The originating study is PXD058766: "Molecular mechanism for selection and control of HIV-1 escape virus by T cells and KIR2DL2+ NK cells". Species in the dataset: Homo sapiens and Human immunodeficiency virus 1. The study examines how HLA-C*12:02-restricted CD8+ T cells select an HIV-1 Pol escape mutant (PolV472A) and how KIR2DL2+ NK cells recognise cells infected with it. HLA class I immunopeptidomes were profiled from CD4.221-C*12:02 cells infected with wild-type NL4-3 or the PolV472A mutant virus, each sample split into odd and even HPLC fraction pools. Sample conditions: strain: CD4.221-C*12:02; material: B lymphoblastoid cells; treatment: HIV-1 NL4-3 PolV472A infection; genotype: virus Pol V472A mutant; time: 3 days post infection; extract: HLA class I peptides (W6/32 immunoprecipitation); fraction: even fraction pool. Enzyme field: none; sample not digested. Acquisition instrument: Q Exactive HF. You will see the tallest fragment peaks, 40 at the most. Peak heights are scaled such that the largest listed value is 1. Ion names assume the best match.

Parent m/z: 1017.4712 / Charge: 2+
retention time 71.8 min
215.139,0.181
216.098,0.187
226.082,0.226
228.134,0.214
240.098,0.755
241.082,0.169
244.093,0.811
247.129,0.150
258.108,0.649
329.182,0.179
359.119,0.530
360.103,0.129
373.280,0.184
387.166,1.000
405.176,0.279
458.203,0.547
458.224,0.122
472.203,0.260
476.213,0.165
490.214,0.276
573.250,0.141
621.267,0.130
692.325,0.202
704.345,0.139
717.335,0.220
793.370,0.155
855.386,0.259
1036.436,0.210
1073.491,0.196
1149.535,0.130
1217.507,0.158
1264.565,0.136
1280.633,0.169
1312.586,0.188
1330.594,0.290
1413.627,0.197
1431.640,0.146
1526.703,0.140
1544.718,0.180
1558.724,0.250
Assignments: y2 (247.129), y4 (490.214), y6 (704.345), y11 (1280.633), y13 (1558.724), b2 (258.108), b3 (405.176), b4 (476.213), b10 (1217.507), b11 (1330.594), b12 (1431.640), b13 (1544.718), y4-H2O (472.203), b2-H2O (240.098), b2-NH3 (241.082), b3-H2O (387.166), b4-H2O (458.203), b5-H2O (621.267), b9-H2O (1036.436), b11-H2O (1312.586), b12-H2O (1413.627), b13-H2O (1526.703), internal LT (215.139), internal NE-CO (216.098), internal NE-H2O (226.082), internal LN (228.134), internal NE (244.093), internal TLN (329.182), internal NED (359.119), internal TLNE (458.224)
Call: EQFAYDGKDYLTLNEDL [near certain, 99%]
Precursor error: +0.6 ppm
Intensity explained: 84%
Protein: HLA class I histocompatibility antigen, alpha chain E (HLA-E, P13747)
Taxon: Homo sapiens
Measured neutral mass: 2032.928 Da
Order not shown by the fragments: E1-Q2, Y5-D6, G7-Y10, N14-E15, D16-L17